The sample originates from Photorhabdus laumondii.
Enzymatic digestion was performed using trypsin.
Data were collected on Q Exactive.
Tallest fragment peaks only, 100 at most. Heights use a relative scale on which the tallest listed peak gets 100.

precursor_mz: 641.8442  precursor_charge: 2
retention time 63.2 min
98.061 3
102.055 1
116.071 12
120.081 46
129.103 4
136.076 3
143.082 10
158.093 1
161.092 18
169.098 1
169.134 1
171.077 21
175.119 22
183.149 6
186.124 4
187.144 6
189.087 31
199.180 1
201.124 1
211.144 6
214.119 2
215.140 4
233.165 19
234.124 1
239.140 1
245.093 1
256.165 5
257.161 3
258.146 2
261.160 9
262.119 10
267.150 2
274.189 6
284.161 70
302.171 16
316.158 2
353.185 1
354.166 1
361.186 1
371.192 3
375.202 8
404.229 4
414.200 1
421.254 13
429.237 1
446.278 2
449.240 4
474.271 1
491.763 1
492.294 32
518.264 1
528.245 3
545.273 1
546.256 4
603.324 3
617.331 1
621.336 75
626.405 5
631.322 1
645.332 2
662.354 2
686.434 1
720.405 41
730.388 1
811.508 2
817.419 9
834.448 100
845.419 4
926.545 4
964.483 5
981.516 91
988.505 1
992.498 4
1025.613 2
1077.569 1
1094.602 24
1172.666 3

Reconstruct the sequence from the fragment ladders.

The neutral mass calculated from the precursor m/z 641.8442 and charge 2+ is 1281.674 Da.

Start at 19.018 (water plus a proton) and follow the y series from the C-terminus:
y1 175.119: +156.101 = R
y2 274.189: +99.070 = V
y3 421.254: +147.065 = F
y4 492.294: +71.040 = A
y5 621.336: +129.042 = E
y6 720.405: +99.069 = V
y7 834.448: +114.043 = N
y8 981.516: +147.068 = F
y9 1094.602: +113.086 = L/I
Subtracting the last y ion from MH+: 188.08 = possibly G + M, or S + T (order not shown)

b series read N-terminus first; origin at a proton (1.007):
b2 189.087: +188.080 = possibly G + M, or S + T (order not shown)
b3 302.171: +113.084 = L/I
b4 449.240: +147.069 = F
b6 662.354: +213.114 = possibly G + R, or N + V (order not shown)

Result: [188.080 Da]LFNVEAFVR, incomplete where a mass is shown. L is written for L/I.

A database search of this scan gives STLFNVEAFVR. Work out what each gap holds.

188.080 Da is ST, whose residues add up to 188.080.
Total: 1281.672 Da calculated, 1281.674 Da from the precursor.

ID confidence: 0.99
Interpreted peaks:
  175.12 y1
  274.19 y2
  421.25 y3
  492.29 y4
  621.34 y5
  720.41 y6
  834.45 y7
  981.52 y8
  1094.60 y9
  189.09 b2
  302.17 b3
  449.24 b4
  662.35 b6
  158.09 y1-NH3
  257.16 y2-NH3
  404.23 y3-NH3
  603.32 y5-H2O
  817.42 y7-NH3
  964.48 y8-NH3
  1077.57 y9-NH3
  171.08 b2-H2O
  284.16 b3-H2O
  545.27 b5-H2O
  546.26 b5-NH3
  161.09 a2
  186.12 internal-NV-CO
  187.14 internal-TL-CO
  214.12 internal-NV
  215.14 internal-TL
  233.17 internal-LF-CO
  234.12 internal-FN-CO
  261.16 internal-LF
  262.12 internal-FN
  361.19 internal-FNV
  375.20 internal-LFN
  414.20 internal-NVEA
  474.27 internal-LFNV
  102.06 immonium E
  120.08 immonium F